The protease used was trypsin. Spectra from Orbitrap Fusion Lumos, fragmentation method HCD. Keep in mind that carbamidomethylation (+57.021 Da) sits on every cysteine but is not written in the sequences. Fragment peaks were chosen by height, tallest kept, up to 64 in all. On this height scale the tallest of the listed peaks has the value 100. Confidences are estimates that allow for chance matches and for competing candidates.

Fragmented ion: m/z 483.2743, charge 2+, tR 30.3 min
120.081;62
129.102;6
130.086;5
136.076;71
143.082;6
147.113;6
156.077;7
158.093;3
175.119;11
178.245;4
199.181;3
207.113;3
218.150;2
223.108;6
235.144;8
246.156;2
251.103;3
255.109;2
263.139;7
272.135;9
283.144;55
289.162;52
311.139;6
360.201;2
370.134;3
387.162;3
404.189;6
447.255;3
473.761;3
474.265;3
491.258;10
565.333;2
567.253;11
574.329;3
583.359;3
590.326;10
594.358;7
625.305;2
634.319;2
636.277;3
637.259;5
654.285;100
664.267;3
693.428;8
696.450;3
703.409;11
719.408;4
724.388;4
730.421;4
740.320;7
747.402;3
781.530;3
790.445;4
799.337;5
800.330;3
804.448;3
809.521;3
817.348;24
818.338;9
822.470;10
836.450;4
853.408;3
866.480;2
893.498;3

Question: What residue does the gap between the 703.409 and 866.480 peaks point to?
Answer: A residue mass of 163.063, that of tyrosine (Y), matches the observed gap of 163.071.

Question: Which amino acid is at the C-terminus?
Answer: R (arginine).

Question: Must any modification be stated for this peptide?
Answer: No.

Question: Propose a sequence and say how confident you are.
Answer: VYLVGGTTR
Certainty: very high
Could also be: n/a

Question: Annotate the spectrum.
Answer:
mz,ion
136.076,imm Y
158.093,y1-NH3
175.119,y1
235.144,a2
263.139,b2
474.265,precursor-H2O++
491.258,y5
590.326,y6
703.409,y7
866.480,y8
Likely interfering peptide: FYSYDNR (2+), giving y2 289.162, b2 311.139, y3 404.189, y4 567.253, y5 654.285, y6 817.348